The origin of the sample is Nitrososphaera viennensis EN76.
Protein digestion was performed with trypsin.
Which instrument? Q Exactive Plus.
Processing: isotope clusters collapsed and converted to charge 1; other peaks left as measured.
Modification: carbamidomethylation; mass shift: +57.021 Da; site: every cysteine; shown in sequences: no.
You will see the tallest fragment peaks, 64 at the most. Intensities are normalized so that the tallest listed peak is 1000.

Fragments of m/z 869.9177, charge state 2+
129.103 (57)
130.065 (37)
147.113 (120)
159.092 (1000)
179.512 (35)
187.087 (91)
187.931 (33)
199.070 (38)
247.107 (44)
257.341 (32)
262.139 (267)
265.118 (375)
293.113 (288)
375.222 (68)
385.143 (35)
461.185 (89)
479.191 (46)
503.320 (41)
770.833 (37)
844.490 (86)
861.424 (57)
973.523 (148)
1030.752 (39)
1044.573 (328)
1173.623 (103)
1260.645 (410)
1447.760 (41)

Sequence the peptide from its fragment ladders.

Precursor (2+) at m/z 869.9177: neutral mass 1737.821 Da.

y series | from C-terminus | start H2O + H+ (19.018):
y1 147.113: +128.095 = K
y2 262.139: +115.026 = D
y3 375.222: +113.083 = L/I
y4 503.320: +128.098 = K
y ion 844.490: +341.170 = an unassigned stretch
y ion 973.523: +129.033 = E
y ion 1044.573: +71.050 = A
y ion 1173.623: +129.050 = E
y ion 1260.645: +87.022 = S
From: last y ion; to: whole peptide (MH+); difference: 478.18 = an unassigned stretch

Beginning at a proton (1.007), read the b ions from the N-terminus:
b2 293.113: +292.106 = a gap that may be E + Y (this step gives no order)
b3 479.191: +186.078 = W

The steps fix [292.106]WSEAE[341.170]KLDK, where a mass stands for residues that they leave open. Leu and Ile weigh the same, so both are written L.

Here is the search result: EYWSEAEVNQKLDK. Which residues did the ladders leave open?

292.106: EY, 292.106 by calculation
341.170: VNQ, 341.170 by calculation
The peptide's calculated mass is 1737.821 Da.

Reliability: 99%
Ion assignments: [(147.113, "y1"), (262.139, "y2"), (375.222, "y3"), (503.320, "y4"), (844.490, "y7"), (973.523, "y8"), (1044.573, "y9"), (1173.623, "y10"), (1260.645, "y11"), (293.113, "b2"), (479.191, "b3"), (129.103, "y1-H2O"), (461.185, "b3-H2O"), (265.118, "a2"), (159.092, "imm(W)")]